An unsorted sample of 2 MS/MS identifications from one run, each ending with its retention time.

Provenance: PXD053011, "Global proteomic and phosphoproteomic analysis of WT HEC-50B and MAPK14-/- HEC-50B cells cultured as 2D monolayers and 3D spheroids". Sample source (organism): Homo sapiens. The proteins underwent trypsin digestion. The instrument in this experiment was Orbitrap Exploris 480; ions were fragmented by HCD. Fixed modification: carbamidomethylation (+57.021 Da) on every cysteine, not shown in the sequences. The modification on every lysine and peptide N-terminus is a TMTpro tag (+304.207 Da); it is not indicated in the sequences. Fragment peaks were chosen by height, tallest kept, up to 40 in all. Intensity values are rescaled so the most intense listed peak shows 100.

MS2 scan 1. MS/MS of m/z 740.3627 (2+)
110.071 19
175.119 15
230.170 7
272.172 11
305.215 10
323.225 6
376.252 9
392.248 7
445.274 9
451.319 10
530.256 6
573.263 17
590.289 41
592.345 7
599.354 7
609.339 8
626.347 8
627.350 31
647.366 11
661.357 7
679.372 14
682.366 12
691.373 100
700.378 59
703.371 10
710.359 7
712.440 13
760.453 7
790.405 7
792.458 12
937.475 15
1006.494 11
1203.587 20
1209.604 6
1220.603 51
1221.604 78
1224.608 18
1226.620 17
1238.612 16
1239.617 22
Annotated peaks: y(1) at 175.119; y(6) at 590.289; y(7) at 703.371; y(8) at 790.405; y(9) at 937.475; b(1) at 376.252; y(6)-NH3 at 573.263; y(10)-H3PO4 at 1006.494; b(2)-H3PO4 at 445.274; b(3)-H3PO4 at 592.345; b(4)-H3PO4 at 679.372; b(5)-H3PO4 at 792.458; p-H3PO4^2+ at 691.373; cleaved tag at 305.215
Peptide call: AS(ph)FSIPGSSSR (very high, 99%)
RT (min): 51.4

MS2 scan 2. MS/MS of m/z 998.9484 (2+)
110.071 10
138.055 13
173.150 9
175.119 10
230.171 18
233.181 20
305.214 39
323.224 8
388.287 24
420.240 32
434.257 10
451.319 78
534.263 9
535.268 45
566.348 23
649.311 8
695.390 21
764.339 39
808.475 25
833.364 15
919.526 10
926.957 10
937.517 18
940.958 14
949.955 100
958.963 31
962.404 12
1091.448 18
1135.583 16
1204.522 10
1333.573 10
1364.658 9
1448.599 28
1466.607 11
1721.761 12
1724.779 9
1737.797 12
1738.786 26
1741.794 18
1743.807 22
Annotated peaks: y(1) at 451.319; y(2) at 566.348; y(3) at 695.390; y(4) at 808.475; y(5) at 937.517; b(1) at 420.240; b(2) at 535.268; b(3) at 649.311; b(4) at 764.339; y(7)-H3PO4 at 1135.583; y(9)-H3PO4 at 1364.658; b(5)-H3PO4 at 833.364; b(6)-H3PO4 at 962.404; b(7)-H3PO4 at 1091.448; b(8)-H3PO4 at 1204.522; b(9)-H3PO4 at 1333.573; b(10)-H3PO4 at 1448.599; p-H3PO4^2+ at 949.955; cleaved tag at 305.214
Peptide call: DDNDS(ph)EELEDK (very high, 99%)
RT (min): 40.2